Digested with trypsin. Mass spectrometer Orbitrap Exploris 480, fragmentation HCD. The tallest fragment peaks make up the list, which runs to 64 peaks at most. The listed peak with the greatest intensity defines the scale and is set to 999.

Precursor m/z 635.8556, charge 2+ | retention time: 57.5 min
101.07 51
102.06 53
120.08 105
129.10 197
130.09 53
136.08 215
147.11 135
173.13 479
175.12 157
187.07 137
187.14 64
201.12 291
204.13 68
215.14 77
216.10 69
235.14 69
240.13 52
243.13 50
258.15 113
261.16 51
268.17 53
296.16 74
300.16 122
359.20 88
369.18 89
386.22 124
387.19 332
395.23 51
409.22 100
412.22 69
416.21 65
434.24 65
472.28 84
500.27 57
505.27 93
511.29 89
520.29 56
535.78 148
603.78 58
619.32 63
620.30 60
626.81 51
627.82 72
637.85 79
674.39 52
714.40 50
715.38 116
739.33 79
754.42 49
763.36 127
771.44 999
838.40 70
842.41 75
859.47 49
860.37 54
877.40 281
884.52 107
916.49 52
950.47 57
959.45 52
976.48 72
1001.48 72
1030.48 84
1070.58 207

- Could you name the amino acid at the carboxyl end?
  K, lysine.

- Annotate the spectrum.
  - 771.44: y8
- 173.13: a2
- 387.19: b4
- 201.12: b2
- 1070.58: y11
- 129.10: y1-H2O
- 187.07: internal-GE
- 147.11: y1
- 386.22: y8++
- 300.16: internal-LGE
- 258.15: b3
- 884.52: y9
- 511.29: internal-PAATAV
- 369.18: b4-H2O
- 472.28: a5
- 215.14: internal-EI-CO
- 412.22: internal-PAATA
- 500.27: b5
- 130.09: y1-NH3
- 102.06: E immonium
- 240.13: b3-H2O
- 674.39: y7
- 261.16: y2
- 243.13: internal-EI
- 754.42: y8-NH3

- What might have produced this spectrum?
  SLGEIPAATAVNK [very high, 99%]

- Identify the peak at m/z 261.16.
  The peak at m/z 261.16 is the ion y2, which here means the last 2 residues (NK), charge 1+.